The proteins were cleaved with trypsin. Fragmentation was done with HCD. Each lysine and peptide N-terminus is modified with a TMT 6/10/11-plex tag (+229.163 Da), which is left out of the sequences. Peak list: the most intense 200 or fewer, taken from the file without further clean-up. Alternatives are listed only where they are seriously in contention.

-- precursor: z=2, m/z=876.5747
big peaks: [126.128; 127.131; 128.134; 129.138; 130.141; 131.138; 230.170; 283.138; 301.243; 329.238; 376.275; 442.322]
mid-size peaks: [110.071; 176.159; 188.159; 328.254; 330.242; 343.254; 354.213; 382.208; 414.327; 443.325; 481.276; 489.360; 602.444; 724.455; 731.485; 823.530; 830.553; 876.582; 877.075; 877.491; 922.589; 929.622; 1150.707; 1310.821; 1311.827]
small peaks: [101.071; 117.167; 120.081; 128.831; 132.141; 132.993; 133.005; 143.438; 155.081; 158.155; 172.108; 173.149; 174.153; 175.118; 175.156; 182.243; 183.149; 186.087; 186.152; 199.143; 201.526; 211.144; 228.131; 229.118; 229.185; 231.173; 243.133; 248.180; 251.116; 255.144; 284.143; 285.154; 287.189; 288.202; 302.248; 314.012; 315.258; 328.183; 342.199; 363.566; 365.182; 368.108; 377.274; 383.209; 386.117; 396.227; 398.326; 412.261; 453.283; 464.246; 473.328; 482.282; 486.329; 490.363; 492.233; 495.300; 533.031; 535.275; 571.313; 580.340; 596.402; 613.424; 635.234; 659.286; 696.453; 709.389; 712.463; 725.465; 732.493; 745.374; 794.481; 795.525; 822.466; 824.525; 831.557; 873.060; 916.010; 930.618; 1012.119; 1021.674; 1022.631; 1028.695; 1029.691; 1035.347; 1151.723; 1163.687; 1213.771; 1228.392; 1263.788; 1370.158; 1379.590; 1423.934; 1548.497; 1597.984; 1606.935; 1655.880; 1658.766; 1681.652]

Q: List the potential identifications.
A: VLPGQVVVELIK
Reliability: 90%

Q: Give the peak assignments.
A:
ion	m/z
y(1) +K	376.275
y(2) +I	489.360
y(3) +L	602.444
y(4) +E	731.485
y(5) +V	830.553
y(6) +V	929.622
y(7) +V	1028.695
y(9) +GQ	1213.771
y(10) +P	1310.821
y(11)^2+ +L	712.463
b(1) +V	329.238
b(2) +L	442.322
b(4) +PG	596.402
b(5) +Q	724.455
b(6) +V	823.530
b(7) +V	922.589
b(8) +V	1021.674
b(9) +E	1150.707
b(10) +L	1263.788
a(1)	301.243
a(2)	414.327
a(6)	795.525
int PG	155.081
int LP-CO	183.149
int GQ	186.087
int VV	199.143
int LP	211.144
int VE	229.118
int EL	243.133
int PGQ	283.138
int GQV	285.154
int VEL	342.199
int PGQV	382.208
int LPGQ	396.227
int PGQVV	481.276
immonium Q	101.071
cleaved tag	230.170
reporter	126.128
reporter	127.131
reporter	128.134
reporter	129.138
reporter	130.141
reporter	131.138
reporter iso1	132.141
cleaved tag iso1	231.173
int PGQ iso1	284.143
a(1) iso1	302.248
b(1) iso1	330.242
int PGQV iso1	383.209
b(2) iso1	443.325
int PGQVV iso1	482.282
y(2) iso1	490.363
b(5) iso1	725.465
y(4) iso1	732.493
y(5) iso1	831.557
y(6) iso1	930.618
y(7) iso1	1029.691
y(10) iso1	1311.827

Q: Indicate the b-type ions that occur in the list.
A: b1, b2, b4, b5, b6, b7, b8, b9 and b10.

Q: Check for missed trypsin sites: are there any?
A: No site was missed.

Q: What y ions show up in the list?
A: y1, y2, y3, y4, y5, y6, y7, y9, y10 and y11.